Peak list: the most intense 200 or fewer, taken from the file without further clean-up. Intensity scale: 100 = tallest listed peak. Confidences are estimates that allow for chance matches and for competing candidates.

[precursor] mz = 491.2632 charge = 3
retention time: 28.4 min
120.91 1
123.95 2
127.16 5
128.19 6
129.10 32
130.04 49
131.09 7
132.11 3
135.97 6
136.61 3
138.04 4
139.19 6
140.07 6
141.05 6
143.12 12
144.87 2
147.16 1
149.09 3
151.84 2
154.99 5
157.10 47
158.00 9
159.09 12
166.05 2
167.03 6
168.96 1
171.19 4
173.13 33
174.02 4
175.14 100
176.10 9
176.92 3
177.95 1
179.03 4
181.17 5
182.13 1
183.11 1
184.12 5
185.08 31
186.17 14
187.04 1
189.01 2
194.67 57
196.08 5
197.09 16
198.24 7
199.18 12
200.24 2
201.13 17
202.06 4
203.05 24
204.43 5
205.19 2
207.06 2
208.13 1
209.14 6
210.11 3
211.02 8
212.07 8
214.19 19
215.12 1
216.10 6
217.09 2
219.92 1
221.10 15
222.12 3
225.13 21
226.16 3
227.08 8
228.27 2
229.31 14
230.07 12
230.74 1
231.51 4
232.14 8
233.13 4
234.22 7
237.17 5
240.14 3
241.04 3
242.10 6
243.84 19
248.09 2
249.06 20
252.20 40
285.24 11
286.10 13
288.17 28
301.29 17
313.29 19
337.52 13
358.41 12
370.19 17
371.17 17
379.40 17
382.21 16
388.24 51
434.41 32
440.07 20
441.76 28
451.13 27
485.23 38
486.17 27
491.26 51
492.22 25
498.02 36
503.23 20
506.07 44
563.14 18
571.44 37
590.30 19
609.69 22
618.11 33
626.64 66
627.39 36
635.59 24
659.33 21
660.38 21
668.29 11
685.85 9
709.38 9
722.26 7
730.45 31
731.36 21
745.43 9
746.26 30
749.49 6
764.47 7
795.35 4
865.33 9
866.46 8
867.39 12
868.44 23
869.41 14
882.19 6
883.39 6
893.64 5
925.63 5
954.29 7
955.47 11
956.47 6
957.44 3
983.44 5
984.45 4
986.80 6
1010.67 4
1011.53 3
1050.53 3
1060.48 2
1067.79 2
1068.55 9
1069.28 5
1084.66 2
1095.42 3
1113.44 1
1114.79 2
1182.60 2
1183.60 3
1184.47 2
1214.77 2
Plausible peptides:
- TTQIQHFIN(deam)GRR (99%)
Modifications: deamidation on N9; Formula: C63H102N22O19; Calculated mass: 1470.7692 Da; Precursor mass error: -0.9 ppm; Protein: methylmalonate-semialdehyde dehydrogenase (CoA acylating) (mmsA, I7F8Q0); Organism: Mycolicibacterium smegmatis; Measured neutral mass: 1470.768 Da
Fragment assignments:
- y1-H2O, 157.10
- y1, 175.14
- b2-H2O, 185.08
- y3++, 194.67
- b2, 203.05
- y4++, 252.20
- y2-H2O or b3-H2O, 313.29
- y3-H2O, 370.19
- y3-NH3, 371.17
- y6++, 382.21
- y3, 388.24
- y7++, 451.13
- y4, 503.23
- y9++ or b10++, 571.44
- y10++, 635.59
- y11++, 685.85
- b6, 709.38

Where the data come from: Material from Mycolicibacterium smegmatis was analysed. Sample conditions: material: whole cells; medium: Middlebrook 7H9; time: mid-exponential phase (OD600 0.8); genotype: wild type. Proteins were digested with trypsin. Which instrument? Orbitrap Fusion. Fragment m/z values are accurate only to about 0.5.